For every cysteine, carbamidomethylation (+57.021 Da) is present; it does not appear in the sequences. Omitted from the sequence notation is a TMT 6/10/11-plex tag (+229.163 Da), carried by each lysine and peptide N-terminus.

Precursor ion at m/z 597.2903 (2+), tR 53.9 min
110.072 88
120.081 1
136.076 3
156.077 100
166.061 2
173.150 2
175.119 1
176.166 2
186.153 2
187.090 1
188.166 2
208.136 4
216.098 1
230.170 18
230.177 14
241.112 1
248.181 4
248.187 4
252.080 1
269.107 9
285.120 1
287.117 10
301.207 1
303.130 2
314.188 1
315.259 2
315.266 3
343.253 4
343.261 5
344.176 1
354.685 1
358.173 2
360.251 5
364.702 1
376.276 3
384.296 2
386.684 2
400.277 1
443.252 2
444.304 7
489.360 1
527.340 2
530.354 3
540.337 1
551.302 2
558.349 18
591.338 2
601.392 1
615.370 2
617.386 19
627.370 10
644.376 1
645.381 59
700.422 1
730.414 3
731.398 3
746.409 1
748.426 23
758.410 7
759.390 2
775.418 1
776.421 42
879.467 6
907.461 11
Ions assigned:
  156.08 y1
  287.12 y2
  343.25 b1
  444.30 b2
  558.35 b3
  645.38 b4
  776.42 b5
  907.46 b6
  269.11 y2-H2O
  540.34 b3-H2O
  627.37 b4-H2O
  758.41 b5-H2O
  759.39 b5-NH3
  315.26 a1
  530.35 a3
  617.39 a4
  748.43 a5
  879.47 a6
  216.10 TN internal
  285.12 TNS-H2O internal
  303.13 TNS internal
  110.07 immonium H
  230.17 whole tag
Sequences that fit:
  LTNSMMMH: near certain
Formula: C46[13C]4H85N12[15N]O14S3 | Precursor error: +4.6 ppm | Explained intensity: 82% | Bond coverage: 7 of 7 | Protein match: Small ribosomal subunit protein uS7 (RPS5, P46782) | Protein positions: 72-79 | Species: Homo sapiens

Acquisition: The sample is from Homo sapiens. Sample conditions: run type: fraction series; material: cells; fraction: 8. The proteins underwent trypsin digestion. Which instrument and fragmentation? Q Exactive HF and HCD.